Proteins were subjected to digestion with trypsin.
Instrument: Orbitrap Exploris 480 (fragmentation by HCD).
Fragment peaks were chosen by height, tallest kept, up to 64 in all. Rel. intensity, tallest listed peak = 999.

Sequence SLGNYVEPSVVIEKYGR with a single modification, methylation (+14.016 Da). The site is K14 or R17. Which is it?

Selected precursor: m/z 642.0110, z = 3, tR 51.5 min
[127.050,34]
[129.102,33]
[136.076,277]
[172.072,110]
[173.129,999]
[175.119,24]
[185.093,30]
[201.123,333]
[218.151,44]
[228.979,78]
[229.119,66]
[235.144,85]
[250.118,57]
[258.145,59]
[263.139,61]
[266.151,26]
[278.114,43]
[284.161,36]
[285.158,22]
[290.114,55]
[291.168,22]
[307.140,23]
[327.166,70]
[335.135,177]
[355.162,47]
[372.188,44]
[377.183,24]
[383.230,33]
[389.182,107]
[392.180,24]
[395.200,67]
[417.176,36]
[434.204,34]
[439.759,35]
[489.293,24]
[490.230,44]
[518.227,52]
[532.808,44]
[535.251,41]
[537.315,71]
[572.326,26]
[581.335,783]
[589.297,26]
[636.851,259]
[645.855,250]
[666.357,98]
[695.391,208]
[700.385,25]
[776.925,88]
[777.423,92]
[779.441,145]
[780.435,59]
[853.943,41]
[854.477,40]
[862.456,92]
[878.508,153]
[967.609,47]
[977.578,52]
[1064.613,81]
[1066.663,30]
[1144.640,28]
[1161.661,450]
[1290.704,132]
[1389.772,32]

With the modification on K14 there is a fit to y1 at 175.119 and y3 at 395.200; with it on R17 there is not. Modified at K14: SLGNYVEPSVVIEK[Methyl]YGR.

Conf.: 0.90
Identified fragments: imm(Y) (136.076); internal-GN (172.072); a2 (173.129); y1 (175.119); internal-PS (185.093); b2 (201.123); internal-VE (229.119); internal-YV-CO (235.144); internal-NY-CO (250.118); b3 (258.145); internal-YV (263.139); internal-PSV-H2O (266.151); internal-NY (278.114); internal-PSV (284.161); internal-LGN (285.158); internal-GNY (335.135); b4-NH3 (355.162); b4 (372.188); internal-NYV (377.183); internal-PSVV (383.230); internal-YVE (392.180); y3 (395.200); internal-GNYV (434.204); y7++ (439.759); y8++ (489.293); b5-NH3 (518.227); y9++ (532.808); b5 (535.251); y4 (537.315); y10-H2O++ (572.326); y10++ (581.335); y11-H2O++ (636.851); y11++ (645.855); y5 (666.357); y12++ (695.391); y13++ (776.925); y13++ isotope (777.423); y6 (779.441); y15-NH3++ (853.943); y15++ (862.456); y7 (878.508); y8 (977.578); y9 (1064.613); y10-NH3 (1144.640); y10 (1161.661); y11 (1290.704); y12 (1389.772)